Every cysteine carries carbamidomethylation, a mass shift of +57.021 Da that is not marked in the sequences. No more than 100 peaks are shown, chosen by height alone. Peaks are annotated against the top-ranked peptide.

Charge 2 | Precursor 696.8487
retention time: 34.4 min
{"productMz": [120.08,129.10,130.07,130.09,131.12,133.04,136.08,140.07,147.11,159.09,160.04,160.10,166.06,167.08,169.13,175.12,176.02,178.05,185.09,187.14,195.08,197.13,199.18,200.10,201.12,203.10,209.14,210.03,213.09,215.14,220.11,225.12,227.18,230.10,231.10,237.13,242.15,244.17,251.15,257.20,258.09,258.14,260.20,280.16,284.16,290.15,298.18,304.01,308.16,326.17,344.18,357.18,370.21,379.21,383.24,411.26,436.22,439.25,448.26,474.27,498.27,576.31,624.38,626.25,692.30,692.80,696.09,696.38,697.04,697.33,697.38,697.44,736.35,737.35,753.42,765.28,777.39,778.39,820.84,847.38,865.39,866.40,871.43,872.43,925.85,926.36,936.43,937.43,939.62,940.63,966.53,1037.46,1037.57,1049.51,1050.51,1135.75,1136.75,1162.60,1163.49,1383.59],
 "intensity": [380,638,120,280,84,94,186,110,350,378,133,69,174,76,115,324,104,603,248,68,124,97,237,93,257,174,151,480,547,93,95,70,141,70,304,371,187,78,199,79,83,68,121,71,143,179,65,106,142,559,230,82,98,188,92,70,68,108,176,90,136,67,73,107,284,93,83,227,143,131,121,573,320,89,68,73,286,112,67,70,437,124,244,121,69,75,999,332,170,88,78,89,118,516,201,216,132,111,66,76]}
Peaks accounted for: y1 (147.11) | y2 (260.20) | y4 (448.26) | y5 (576.31) | y6 (736.35) | y7 (865.39) | y8 (936.43) | y9 (1049.51) | y10 (1162.60) | b2 (231.10) | b3 (344.18) | y1-H2O (129.10) | y1-NH3 (130.09) | y7-H2O (847.38) | b2-H2O (213.09) | b3-H2O (326.17) | b4-H2O (439.25) | a2 (203.10) | immonium C(cam) (133.04) | y6 isotope (737.35) | y7 isotope (866.40) | y8 isotope (937.43) | y9 isotope (1050.51)
Candidate peptides:
* ETILAECQGMIK | 99%
Error: +2.9 ppm
Share of listed intensity explained: 37%
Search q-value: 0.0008
Observed mass: 1391.683 Da
Order not fixed by the main ion series: E1-T2, G9-M10

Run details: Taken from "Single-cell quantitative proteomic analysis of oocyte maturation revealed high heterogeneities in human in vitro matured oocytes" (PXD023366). Origin (species): Homo sapiens. Experimental condition: material: oocyte (single cell); time: metaphase II; treatment: in vitro maturation. Digestion: trypsin. Setup: Q Exactive HF, HCD.